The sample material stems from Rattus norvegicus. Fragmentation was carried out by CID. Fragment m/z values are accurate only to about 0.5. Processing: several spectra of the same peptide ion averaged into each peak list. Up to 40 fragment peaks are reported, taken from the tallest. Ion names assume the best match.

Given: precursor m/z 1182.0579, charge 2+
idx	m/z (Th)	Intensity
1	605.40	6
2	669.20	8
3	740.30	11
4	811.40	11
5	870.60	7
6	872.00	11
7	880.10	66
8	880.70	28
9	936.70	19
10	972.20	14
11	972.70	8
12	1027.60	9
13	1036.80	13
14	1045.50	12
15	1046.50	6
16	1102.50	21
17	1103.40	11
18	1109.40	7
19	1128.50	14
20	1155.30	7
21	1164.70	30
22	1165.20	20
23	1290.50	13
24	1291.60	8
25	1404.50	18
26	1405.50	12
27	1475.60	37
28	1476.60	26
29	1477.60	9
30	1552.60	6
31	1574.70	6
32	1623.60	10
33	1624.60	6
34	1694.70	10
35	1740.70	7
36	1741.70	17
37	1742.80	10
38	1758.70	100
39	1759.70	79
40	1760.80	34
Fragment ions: [(669.20, "y6+"), (740.30, "y7+"), (811.40, "y8+"), (1102.50, "y11+"), (1290.50, "y13+"), (1404.50, "y14+"), (1475.60, "y15+"), (1574.70, "y16+"), (1758.70, "y18+"), (880.10, "y18++"), (936.70, "y19++"), (972.20, "y20++"), (605.40, "b5+"), (1552.60, "b15+"), (1623.60, "b16+"), (1694.70, "b17+"), (1740.70, "y18-H2O+"), (1741.70, "y18-NH3+"), (1027.60, "y21-H2O++ or y10-H2O+"), (1045.50, "y10+ or a10+"), (1103.40, "y11+ iso1"), (1291.60, "y13+ iso1"), (1405.50, "y14+ iso1"), (1476.60, "y15+ iso1"), (1624.60, "b16+ iso1"), (1742.80, "y18-NH3+ iso1"), (1759.70, "y18+ iso1")]
Best candidate: YQEALPSVANSTGPHAASC(+57.02)FGAK
Probability correct: 99%
Modifications: carbamidomethylation on C19; Elemental formula: C102H155N29O34S; Matched intensity: 74%; Cleavages seen: 11 of 22; Order not shown by the fragments: Y1-E3, P6-S7, S11-T12, G13-H15, S18-K23